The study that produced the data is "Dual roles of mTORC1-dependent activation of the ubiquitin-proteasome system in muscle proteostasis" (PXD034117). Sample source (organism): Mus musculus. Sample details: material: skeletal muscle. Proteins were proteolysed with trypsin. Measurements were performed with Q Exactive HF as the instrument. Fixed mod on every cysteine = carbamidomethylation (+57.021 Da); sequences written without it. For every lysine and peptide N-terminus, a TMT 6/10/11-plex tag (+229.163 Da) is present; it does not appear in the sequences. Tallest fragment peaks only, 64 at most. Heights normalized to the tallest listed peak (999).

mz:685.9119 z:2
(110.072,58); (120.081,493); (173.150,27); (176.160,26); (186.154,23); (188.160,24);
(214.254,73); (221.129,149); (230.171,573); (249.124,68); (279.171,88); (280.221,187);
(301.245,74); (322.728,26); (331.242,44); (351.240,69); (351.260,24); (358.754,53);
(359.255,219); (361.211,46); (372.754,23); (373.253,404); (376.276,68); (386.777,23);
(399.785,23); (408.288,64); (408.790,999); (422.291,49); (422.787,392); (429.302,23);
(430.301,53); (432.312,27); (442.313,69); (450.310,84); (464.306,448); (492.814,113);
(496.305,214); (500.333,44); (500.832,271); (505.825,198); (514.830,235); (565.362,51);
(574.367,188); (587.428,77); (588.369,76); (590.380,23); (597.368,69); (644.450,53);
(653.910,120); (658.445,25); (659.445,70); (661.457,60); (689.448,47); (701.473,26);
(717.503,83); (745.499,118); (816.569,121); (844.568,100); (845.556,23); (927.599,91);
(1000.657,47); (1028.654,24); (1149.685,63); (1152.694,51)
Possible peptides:
#1 KGTVM[Oxidation]TFL (prob. 99%)
Theoretical neutral mass: 1369.8045 Da
Mass error: +3.5 ppm
Backbone bonds with an ion: 6 of 7
What each peak is: 279.171 is y2, 587.428 is b1, 644.450 is b2, 745.499 is b3, 844.568 is b4, 422.787 is b4²⁺, 496.305 is b5²⁺, 927.599 is b5-CH4SO, 1028.654 is b6-CH4SO, 717.503 is a3, 816.569 is a4, 653.910 is precursor-CH4SO²⁺, 120.081 is immonium F, 230.171 is whole tag